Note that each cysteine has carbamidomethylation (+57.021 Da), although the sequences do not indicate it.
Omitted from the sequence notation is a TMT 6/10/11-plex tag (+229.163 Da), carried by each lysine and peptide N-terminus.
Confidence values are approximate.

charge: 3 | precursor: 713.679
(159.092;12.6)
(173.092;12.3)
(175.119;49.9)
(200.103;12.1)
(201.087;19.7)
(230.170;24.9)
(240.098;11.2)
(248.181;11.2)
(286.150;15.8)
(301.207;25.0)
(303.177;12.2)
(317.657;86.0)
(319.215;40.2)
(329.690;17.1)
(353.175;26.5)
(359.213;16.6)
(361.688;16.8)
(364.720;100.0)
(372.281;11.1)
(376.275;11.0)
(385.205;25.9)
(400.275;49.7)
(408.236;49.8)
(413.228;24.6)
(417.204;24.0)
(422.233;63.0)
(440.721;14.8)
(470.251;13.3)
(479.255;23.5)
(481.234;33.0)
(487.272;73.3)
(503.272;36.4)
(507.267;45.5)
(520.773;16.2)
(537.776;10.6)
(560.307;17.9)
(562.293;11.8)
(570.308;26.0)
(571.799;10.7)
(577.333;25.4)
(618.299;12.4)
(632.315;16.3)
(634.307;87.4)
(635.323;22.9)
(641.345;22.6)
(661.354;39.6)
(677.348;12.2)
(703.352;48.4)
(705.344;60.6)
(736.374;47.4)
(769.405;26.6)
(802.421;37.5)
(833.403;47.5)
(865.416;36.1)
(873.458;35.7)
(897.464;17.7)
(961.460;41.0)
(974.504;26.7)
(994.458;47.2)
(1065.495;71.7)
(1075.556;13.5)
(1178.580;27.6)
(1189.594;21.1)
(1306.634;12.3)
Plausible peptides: {"EQM(+15.99)AQQLAEETQGFQR": "90%"}
Modified residues: oxidation on M3; Theoretical neutral mass: 2138.0265 Da; Explained intensity: 44%; From protein: Plectin (PLEC, Q15149); Species: Homo sapiens
Annotation: 175.12 (y1), 230.17 (whole tag), 286.15 (y2-NH3), 303.18 (y2), 359.21 (b1), 487.27 (b2), 507.27 (y4), 570.31 (b3-CH4SO), 618.30 (y5-NH3), 634.31 (b3), 635.32 (y5), 641.35 (b4-CH4SO), 677.35 (a4), 705.34 (b4), 736.37 (y6), 769.41 (b5-CH4SO), 833.40 (b5), 865.42 (y7), 897.46 (b6-CH4SO), 961.46 (b6), 994.46 (y8), 1065.50 (y9), 1178.58 (y10), 1306.63 (y11)

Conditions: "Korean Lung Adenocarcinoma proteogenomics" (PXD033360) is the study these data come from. The sample analysed here came from Homo sapiens. Protease: trypsin. Fragmentation by HCD; spectra measured on Q Exactive.